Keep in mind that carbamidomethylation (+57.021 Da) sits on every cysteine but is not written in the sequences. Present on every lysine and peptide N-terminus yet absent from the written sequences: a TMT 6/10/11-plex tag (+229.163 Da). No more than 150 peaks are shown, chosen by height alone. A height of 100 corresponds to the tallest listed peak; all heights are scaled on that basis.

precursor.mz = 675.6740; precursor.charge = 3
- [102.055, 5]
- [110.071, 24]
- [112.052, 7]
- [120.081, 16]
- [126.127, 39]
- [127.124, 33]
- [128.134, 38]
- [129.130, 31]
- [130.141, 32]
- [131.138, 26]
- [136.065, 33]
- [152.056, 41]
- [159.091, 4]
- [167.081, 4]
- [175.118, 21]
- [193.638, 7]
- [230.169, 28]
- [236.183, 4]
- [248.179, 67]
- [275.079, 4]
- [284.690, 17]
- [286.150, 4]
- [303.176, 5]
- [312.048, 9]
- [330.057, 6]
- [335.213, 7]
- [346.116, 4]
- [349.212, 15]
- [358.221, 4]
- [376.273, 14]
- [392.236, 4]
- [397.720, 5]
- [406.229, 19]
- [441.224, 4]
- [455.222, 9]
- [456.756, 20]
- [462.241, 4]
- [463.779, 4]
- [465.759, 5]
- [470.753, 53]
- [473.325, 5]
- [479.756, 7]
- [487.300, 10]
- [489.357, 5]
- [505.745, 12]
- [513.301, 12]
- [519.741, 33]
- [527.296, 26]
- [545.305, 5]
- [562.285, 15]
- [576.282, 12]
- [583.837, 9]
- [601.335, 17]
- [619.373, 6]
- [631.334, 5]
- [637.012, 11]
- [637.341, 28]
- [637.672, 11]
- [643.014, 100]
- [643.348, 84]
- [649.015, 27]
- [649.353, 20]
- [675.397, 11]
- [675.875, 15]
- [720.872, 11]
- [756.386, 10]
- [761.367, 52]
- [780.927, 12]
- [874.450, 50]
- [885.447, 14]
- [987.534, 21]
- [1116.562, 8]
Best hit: RLS[Phospho]ENEIICNALQR (confident, 99%)
Formula: C78[13C]4H143N25[15N]O29PS; Precursor mass error: -3.7 ppm; Intensity explained: 62%; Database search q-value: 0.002; Taxon: Homo sapiens; Precursor neutral mass: 2024.000 Da
Annotation: {"102.06": "imm E", "126.13": "reporter ion", "127.12": "reporter ion", "128.13": "reporter ion", "129.13": "reporter ion", "130.14": "reporter ion", "131.14": "reporter ion", "175.12": "y1", "193.64": "b1²⁺", "230.17": "intact tag", "275.08": "int CN", "284.69": "b3-H3PO4²⁺", "286.15": "y2-NH3", "303.18": "y2", "346.12": "int CNA", "349.21": "b4-H3PO4²⁺", "406.23": "b5-H3PO4²⁺", "455.22": "b5²⁺", "470.75": "b6-H3PO4²⁺", "487.30": "y4", "519.74": "b6²⁺", "527.30": "b7-H3PO4²⁺", "576.28": "b7²⁺", "583.84": "b8-H3PO4²⁺", "601.34": "y5", "643.01": "precursor-H3PO4³⁺", "643.35": "precursor-H3PO4³⁺ M+1", "720.87": "b10-H3PO4²⁺", "756.39": "b11-H3PO4²⁺", "761.37": "y6", "874.45": "y7", "987.53": "y8"}

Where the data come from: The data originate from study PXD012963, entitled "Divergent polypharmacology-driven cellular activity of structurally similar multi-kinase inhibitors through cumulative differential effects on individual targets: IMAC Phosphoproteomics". The sample is from Homo sapiens. The enzyme used for digestion was trypsin. Instrument | Q Exactive.